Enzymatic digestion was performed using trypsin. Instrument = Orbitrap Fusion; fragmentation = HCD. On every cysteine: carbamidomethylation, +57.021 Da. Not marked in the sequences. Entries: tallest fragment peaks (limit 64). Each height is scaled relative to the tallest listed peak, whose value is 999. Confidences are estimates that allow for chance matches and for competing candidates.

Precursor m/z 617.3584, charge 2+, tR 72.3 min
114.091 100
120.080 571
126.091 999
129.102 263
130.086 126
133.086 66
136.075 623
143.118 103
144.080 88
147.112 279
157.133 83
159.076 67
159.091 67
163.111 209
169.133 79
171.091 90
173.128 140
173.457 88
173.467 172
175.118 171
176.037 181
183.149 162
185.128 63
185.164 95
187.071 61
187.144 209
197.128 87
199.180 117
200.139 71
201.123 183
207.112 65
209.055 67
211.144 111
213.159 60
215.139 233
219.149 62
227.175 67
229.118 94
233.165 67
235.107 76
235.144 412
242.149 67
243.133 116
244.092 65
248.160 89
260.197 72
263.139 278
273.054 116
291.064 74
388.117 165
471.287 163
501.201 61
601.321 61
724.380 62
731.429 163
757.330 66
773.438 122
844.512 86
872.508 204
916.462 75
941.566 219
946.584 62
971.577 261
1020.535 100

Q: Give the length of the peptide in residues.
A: A total of 11 residues.

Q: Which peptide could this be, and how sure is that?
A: VYVVDVLEGLK
Assignment confidence: almost certain

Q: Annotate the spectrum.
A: 129.102 [y1-H2O] | 130.086 [y1-NH3] | 136.075 [Imm-Y] | 147.112 [y1] | 235.144 [a2] | 260.197 [y2] | 263.139 [b2] | 773.438 [y7] | 872.508 [y8] | 971.577 [y9]

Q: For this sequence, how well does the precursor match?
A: A theoretical m/z of 617.3581 puts the error at +0.5 ppm.